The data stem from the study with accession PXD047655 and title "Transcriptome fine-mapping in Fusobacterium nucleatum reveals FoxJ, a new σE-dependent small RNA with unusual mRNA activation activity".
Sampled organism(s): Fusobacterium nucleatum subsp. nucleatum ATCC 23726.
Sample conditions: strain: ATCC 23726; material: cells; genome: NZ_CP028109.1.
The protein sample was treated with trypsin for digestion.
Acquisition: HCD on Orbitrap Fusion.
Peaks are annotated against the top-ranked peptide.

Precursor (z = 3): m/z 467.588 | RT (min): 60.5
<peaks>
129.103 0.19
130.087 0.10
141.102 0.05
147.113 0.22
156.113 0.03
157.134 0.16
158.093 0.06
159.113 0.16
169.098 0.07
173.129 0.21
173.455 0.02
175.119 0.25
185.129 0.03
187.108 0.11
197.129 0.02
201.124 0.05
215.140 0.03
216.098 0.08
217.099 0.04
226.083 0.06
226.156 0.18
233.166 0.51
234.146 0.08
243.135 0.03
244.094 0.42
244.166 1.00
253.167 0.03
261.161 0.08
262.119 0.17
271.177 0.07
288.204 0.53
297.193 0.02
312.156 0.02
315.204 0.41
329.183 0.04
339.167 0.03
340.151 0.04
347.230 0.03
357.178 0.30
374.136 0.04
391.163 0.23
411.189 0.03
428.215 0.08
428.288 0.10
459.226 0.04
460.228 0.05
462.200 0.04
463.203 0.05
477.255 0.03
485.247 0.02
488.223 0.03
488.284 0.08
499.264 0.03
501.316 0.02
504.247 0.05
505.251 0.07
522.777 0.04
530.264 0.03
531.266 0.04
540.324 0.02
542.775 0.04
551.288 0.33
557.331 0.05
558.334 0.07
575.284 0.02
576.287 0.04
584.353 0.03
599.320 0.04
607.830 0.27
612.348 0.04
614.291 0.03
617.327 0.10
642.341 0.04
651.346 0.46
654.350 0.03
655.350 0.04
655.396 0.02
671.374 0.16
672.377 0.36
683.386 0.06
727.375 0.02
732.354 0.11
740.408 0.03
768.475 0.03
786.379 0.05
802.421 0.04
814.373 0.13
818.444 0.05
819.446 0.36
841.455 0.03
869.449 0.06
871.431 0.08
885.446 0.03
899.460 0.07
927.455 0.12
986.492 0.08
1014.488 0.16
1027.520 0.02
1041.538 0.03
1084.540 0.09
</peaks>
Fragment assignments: 175.119 = y1 +R, 288.204 = y2 +I, 488.284 = y4 +AE, 617.327 = y5 +E, 732.354 = y6 +D, 522.777 = y9^2 +GVR, 551.288 = y10^2 +G, 607.830 = y11^2 +L, 651.346 = y12^2 +S, 187.108 = b2 +VS, 158.093 = y1-NH3, 271.177 = y2-NH3, 599.320 = y5-H2O, 871.431 = y7-NH3, 1027.520 = y9-NH3, 1084.540 = y10-NH3, 542.775 = y10-NH3^2, 642.341 = y12-H2O^2, 169.098 = b2-H2O, 159.113 = a2
Peptide: VSLGGVRDEAEIR
Est. probability: 99%
PTMs: none | Chemical formula: C58H101N19O21 | Calculated monoisotopic mass: 1399.7419 Da | Explained intensity: 27% | Observed mass: 1399.742 Da | Stretches of unproven order: G5-R7, A10-E11
Probably co-isolated: IFNEIAPK (2+, m/z 466.27): 147.113 = y1, 244.166 = y2, 261.161 = b2, 315.204 = y3, 428.288 = y4, 504.247 = b4, 557.331 = y5, 671.374 = y6, 818.444 = y7